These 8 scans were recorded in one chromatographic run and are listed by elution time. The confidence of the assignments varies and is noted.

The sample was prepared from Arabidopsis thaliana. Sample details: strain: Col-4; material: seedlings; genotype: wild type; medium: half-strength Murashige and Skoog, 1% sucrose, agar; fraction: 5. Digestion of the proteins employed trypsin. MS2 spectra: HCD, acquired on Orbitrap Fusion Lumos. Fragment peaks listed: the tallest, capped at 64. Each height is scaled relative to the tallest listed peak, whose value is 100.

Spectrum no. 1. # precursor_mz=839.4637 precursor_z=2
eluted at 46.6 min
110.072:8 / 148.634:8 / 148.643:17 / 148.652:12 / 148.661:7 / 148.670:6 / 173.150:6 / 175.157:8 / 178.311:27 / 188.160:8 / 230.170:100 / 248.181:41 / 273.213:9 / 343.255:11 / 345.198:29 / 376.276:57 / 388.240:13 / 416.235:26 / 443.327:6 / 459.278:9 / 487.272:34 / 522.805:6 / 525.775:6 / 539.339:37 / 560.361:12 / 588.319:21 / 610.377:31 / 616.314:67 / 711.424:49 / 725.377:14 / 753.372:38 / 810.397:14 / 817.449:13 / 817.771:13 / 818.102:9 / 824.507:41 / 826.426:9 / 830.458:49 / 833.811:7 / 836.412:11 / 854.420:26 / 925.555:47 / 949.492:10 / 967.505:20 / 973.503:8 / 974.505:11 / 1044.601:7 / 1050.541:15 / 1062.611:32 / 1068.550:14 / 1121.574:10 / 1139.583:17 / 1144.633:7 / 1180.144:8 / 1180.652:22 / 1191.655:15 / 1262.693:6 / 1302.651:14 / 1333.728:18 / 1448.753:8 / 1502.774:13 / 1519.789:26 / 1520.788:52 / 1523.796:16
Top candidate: (tmt)-DAAEHTLTAYK(tmt)
Match confidence: very strong
Share of listed intensity explained: 69%
Backbone bonds with an ion: 10 of 10
Residues the ladder does not order: none
Labelled peaks: 110.07 imm. H, 230.17 tag ion, 345.20 b1, 376.28 y1, 388.24 a2, 416.24 b2, 459.28 a3, 487.27 b3, 522.81 y7-H2O(2+), 525.78 b8-H2O(2+), 539.34 y2, 588.32 a4, 610.38 y3, 616.31 b4, 711.42 y4, 725.38 a5, 753.37 b5, 824.51 y5, 826.43 a6, 830.46 p-H2O(2+), 836.41 b6-H2O, 854.42 b6, 925.56 y6, 949.49 b7-H2O, 967.51 b7, 1044.60 y7-H2O, 1050.54 b8-H2O, 1062.61 y7, 1068.55 b8, 1121.57 b9-H2O, 1139.58 b9, 1191.66 y8, 1262.69 y9, 1302.65 b10, 1333.73 y10

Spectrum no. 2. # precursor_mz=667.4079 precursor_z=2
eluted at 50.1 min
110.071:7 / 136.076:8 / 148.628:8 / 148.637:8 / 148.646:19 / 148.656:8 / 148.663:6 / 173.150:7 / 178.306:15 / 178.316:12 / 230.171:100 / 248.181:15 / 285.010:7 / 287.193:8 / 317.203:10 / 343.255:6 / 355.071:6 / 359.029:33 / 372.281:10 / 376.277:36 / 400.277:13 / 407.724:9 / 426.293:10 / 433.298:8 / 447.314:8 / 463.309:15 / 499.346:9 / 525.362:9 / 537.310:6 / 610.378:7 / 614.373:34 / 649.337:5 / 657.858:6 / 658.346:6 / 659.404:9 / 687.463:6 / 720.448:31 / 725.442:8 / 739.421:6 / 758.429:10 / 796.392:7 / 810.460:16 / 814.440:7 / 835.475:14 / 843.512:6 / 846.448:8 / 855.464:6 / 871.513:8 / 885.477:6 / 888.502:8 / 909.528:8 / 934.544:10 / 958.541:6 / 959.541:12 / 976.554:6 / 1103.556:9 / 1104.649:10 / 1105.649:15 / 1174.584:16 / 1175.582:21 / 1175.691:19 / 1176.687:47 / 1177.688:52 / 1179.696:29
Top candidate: (tmt)-GLVDSGISK(tmt)
Match confidence: very strong
Share of listed intensity explained: 35%
Backbone bonds with an ion: 7 of 8
Residues the ladder does not order: S5-G6
Labelled peaks: 230.17 tag ion, 287.19 b1, 372.28 a2, 376.28 y1, 400.28 b2, 463.31 y2, 499.35 b3, 614.37 b4, 720.45 y5, 758.43 b6, 835.48 y6, 843.51 a7, 871.51 b7, 934.54 y7, 958.54 b8
Probably co-isolated: (tmt)-PVVAEYAK(tmt) [z=2] - 426.29 b2, 447.31 y2, 525.36 b3, 610.38 y3, 725.44 b5, 739.42 y4, 810.46 y5, 888.50 b6, 909.53 y6, 959.54 b7

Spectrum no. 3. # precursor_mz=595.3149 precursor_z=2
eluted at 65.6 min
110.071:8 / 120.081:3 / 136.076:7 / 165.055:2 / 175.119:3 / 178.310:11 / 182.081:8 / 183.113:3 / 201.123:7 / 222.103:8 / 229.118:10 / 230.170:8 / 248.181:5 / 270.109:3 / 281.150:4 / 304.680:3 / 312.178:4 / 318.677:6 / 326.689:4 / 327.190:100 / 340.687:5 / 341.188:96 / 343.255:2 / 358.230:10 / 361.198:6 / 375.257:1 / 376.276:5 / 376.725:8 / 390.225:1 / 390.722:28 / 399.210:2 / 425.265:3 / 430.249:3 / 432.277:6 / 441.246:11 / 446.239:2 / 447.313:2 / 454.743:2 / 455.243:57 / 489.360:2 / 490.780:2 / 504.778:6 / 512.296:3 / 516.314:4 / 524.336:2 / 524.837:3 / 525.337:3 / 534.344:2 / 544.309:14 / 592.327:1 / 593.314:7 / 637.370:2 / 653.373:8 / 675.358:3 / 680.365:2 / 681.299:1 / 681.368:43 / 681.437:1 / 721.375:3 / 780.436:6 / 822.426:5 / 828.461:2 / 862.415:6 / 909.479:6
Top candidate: (tmt)-QWHVEVY
Match confidence: strong
Share of listed intensity explained: 37%
Backbone bonds with an ion: 6 of 6
Residues the ladder does not order: none
Labelled peaks: 110.07 imm. H, 136.08 imm. Y, 182.08 y1, 230.17 tag ion, 281.15 y2, 358.23 b1, 390.72 b4(2+), 446.24 b5-H2O(2+), 455.24 b5(2+), 504.78 b6(2+), 516.31 a2, 544.31 b2, 653.37 a3, 681.37 b3, 780.44 b4, 909.48 b5

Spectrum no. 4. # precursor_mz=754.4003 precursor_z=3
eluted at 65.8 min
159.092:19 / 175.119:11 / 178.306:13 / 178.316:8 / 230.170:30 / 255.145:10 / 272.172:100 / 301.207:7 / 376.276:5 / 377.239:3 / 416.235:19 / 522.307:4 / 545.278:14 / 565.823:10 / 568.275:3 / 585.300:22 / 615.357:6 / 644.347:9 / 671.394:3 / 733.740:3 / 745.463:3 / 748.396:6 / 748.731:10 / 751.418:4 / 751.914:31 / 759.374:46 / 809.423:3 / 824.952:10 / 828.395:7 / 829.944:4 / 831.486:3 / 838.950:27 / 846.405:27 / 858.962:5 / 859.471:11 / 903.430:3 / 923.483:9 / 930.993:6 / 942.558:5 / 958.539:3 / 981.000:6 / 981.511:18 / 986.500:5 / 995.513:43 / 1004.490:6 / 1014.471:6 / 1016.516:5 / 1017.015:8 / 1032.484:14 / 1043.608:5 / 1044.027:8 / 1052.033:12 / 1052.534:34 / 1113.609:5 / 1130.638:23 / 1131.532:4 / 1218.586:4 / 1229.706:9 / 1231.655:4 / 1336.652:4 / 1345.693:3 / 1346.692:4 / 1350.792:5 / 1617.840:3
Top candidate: (tmt)-ADEVDSWVSTK(tmt)PSEPR
Match confidence: very strong
Share of listed intensity explained: 77%
Backbone bonds with an ion: 14 of 15
Protein: Eukaryotic translation initiation factor 4B3 (EIF4B3, Q9SZP8)
Taxon: Arabidopsis thaliana
Residues the ladder does not order: P12-S13
Labelled peaks: 159.09 imm. W, 175.12 y1, 230.17 tag ion, 255.15 y2-NH3, 272.17 y2, 301.21 b1, 416.24 b2, 522.31 y7(2+), 545.28 b3, 565.82 y8(2+), 568.28 y5-NH3, 585.30 y5, 615.36 y9(2+), 644.35 b4, 671.39 K(tmt)PSE internal, 748.40 p-H2O(3+), 748.73 p-NH3(3+), 751.91 y11(2+), 759.37 b5, 809.42 y12(2+), 828.40 b6-H2O, 829.94 b11-H2O(2+), 838.95 b11(2+), 846.41 b6, 858.96 y13(2+), 923.48 y14(2+), 930.99 b13(2+), 942.56 y6, 981.00 y15(2+), 986.50 b14-H2O(2+), 995.51 b14(2+), 1004.49 a7, 1014.47 b7-H2O, 1032.48 b7, 1043.61 y7, 1113.61 y8-NH3, 1130.64 y8, 1218.59 b9, 1229.71 y9, 1617.84 y12

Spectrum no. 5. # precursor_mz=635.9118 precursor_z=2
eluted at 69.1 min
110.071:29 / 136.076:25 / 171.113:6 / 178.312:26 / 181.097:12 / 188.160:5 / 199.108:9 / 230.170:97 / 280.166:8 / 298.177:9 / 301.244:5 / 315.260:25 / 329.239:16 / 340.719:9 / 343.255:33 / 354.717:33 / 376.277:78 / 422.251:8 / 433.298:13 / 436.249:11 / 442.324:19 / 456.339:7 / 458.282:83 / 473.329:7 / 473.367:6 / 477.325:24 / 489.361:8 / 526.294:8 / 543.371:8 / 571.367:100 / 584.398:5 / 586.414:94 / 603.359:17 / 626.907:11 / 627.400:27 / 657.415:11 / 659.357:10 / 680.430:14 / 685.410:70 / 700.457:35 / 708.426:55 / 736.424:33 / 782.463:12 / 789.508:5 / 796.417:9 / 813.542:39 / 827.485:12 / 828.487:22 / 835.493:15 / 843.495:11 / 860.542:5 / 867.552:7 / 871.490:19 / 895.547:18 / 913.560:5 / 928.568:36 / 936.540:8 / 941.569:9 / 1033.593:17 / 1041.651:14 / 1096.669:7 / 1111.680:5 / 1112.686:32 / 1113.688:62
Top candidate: (tmt)-IDLNPIK(tmt)
Match confidence: strong
Could also be: (tmt)-LDLNPIK(tmt) (very weak)
These differ only by I and L, which have the same mass.
Share of listed intensity explained: 53%
Backbone bonds with an ion: 6 of 6
Residues the ladder does not order: none
Labelled peaks for the first candidate: 230.17 tag ion, 315.26 a1, 343.26 b1, 376.28 y1, 458.28 b2, 489.36 y2, 543.37 a3, 571.37 b3, 586.41 y3, 626.91 p-H2O(2+), 627.40 p-NH3(2+), 657.42 a4, 685.41 b4, 700.46 y4, 782.46 b5, 813.54 y5, 867.55 a6, 895.55 b6, 928.57 y6
Probably co-isolated: (tmt)-LLDHYPTVVC(cam)TK(tmt) [z=3] - 456.34 b2, 477.33 y2, 708.43 b4, 736.42 y4, 835.49 y5, 871.49 b5, 936.54 y6, 1033.59 y7

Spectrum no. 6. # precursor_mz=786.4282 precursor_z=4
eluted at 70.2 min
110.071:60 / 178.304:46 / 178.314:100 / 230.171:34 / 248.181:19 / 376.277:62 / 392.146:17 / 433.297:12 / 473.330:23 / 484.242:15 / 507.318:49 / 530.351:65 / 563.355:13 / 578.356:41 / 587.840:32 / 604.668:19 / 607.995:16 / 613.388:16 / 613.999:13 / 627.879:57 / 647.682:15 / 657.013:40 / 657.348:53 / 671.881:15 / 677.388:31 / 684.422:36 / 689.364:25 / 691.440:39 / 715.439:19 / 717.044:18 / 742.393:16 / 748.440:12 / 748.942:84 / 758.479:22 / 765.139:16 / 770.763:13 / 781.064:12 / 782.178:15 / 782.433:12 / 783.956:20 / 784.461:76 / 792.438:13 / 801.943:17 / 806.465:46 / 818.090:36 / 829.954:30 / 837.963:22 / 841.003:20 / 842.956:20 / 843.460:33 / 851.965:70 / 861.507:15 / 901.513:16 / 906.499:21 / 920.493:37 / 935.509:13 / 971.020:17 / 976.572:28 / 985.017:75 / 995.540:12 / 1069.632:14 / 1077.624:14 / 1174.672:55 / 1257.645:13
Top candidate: (tmt)-LSTVGATRPTETGTTHEPTGLDLAMK(tmt)
Match confidence: strong
Share of listed intensity explained: 48%
Backbone bonds with an ion: 11 of 25
Residues the ladder does not order: L1-E11, T12-T15, G20-L21
Labelled peaks: 110.07 imm. H, 230.17 tag ion, 376.28 y1, 484.24 PTGLD internal, 507.32 y2, 578.36 y3, 587.84 y9(2+), 614.00 b16(3+), 657.01 b17(3+), 657.35 b17(3+) M+1, 671.88 b11(2+), 689.36 b18(3+), 691.44 y4, 782.18 p-NH3(4+), 782.43 p-NH3(4+) M+1, 792.44 b14-H2O(2+), 806.47 y5, 818.09 b22(3+), 842.96 b15-H2O(2+), 843.46 b15-H2O(2+) M+1, 851.97 b15(2+), 920.49 b16(2+), 976.57 y7, 985.02 b17(2+), 1077.62 y8, 1174.67 y9

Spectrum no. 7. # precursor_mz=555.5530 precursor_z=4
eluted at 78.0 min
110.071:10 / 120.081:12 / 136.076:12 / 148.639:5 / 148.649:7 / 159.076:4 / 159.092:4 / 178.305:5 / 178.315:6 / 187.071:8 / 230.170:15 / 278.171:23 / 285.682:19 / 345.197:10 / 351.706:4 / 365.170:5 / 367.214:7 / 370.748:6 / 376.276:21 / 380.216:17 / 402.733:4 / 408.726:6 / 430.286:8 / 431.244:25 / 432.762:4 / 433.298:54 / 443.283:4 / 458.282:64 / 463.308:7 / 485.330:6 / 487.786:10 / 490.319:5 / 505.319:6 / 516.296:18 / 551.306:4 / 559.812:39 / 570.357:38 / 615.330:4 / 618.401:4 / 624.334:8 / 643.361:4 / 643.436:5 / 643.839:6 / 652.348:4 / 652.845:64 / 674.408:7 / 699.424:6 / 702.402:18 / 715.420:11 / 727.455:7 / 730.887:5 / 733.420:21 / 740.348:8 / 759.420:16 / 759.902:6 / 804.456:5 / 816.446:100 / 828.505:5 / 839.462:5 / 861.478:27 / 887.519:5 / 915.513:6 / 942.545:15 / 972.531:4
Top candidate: (tmt)-DLPFGGVGESGIGAYHGK(tmt)
Match confidence: weak
Could also be: (tmt)-DLPFGGVGESGLGAYHGK(tmt) (weak)
These differ only by I and L, which have the same mass.
Labelled peaks for the first candidate: 110.07 imm. H, 120.08 imm. F, 136.08 imm. Y, 159.08 GE-CO internal, 187.07 GE internal, 230.17 tag ion, 285.68 y3(2+), 345.20 b1, 367.21 y4(2+), 376.28 y1, 402.73 y5(2+), 430.29 a2, 431.24 y6(2+), 433.30 y2, 458.28 b2, 487.79 y7(2+), 516.30 y8(2+), 559.81 y9(2+), 570.36 y3, 615.33 y10-H2O(2+), 624.33 y10(2+), 643.84 y11-H2O(2+), 652.85 y11(2+), 674.41 a4, 702.40 b4, 730.89 y13(2+), 733.42 y4, 759.42 b5, 804.46 y5, 816.45 b6, 861.48 y6, 887.52 a7, 915.51 b7, 972.53 b8

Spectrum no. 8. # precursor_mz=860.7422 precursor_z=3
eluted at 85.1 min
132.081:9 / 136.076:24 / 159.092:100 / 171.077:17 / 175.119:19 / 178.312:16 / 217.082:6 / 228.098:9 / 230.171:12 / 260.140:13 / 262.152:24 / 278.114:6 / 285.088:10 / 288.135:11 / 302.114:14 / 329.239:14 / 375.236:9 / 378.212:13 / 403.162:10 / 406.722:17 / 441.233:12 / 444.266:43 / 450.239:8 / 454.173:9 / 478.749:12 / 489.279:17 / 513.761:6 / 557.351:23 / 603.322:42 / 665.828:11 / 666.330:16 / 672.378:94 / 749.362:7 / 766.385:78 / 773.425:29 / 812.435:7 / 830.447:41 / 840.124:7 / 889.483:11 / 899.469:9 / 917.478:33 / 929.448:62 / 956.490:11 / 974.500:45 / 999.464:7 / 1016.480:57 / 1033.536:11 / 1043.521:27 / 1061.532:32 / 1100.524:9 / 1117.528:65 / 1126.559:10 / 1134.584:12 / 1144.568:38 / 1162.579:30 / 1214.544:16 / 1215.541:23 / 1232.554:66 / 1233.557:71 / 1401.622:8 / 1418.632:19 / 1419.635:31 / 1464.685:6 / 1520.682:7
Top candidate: (tmt)-VDLDTGSGSTWDTSYYNNLSR
Match confidence: very strong
Share of listed intensity explained: 86%
Backbone bonds with an ion: 20 of 20
Residues the ladder does not order: none
Labelled peaks: 136.08 imm. Y, 159.09 imm. W, 175.12 y1, 217.08 DT internal, 230.17 tag ion, 260.14 TW-CO internal, 262.15 y2, 278.11 YN internal, 288.14 TW internal, 302.11 WD internal, 329.24 b1, 375.24 y3, 403.16 TWD internal, 444.27 b2, 489.28 y4, 557.35 b3, 603.32 y5, 672.38 b4, 749.36 y6-NH3, 766.39 y6, 773.43 b5, 812.44 b6-H2O, 830.45 b6, 889.48 a7, 899.47 b7-H2O, 917.48 b7, 929.45 y7, 956.49 b8-H2O, 974.50 b8, 1016.48 y8, 1033.54 a9, 1043.52 b9-H2O, 1061.53 b9, 1117.53 y9, 1134.58 a10, 1144.57 b10-H2O, 1162.58 b10, 1214.54 y10-H2O, 1215.54 y10-H2O M+1, 1232.55 y10, 1233.56 y10 M+1, 1401.62 y11-NH3, 1418.63 y11, 1419.64 y11 M+1